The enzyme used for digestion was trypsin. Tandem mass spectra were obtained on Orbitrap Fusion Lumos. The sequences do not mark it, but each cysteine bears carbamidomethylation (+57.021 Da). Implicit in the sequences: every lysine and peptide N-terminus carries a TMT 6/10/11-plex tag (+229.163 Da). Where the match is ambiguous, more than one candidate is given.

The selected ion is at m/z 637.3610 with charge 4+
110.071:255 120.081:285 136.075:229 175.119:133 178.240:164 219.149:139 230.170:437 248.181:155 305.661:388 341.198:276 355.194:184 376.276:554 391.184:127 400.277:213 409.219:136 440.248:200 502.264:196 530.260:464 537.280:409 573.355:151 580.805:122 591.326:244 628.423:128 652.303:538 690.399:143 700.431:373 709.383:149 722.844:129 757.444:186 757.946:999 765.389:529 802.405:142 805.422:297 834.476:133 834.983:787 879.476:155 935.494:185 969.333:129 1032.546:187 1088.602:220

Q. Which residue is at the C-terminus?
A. R (arginine).

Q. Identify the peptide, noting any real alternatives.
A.
- AVLTVVKDDDPGILDQFSR 99%

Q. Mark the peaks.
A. [(120.081, "immonium F"), (175.119, "y1"), (230.170, "cleaved tag"), (400.277, "b2"), (409.219, "y3"), (537.280, "y4"), (652.303, "y5"), (700.431, "b9++"), (757.946, "b10++"), (765.389, "y6"), (834.983, "b12++"), (935.494, "y8"), (1032.546, "y9")]

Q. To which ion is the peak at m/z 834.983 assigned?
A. The annotation at m/z 834.983 is b12++, which stands for the first 12 residues (AVLTVVKDDDPG), charge 2+.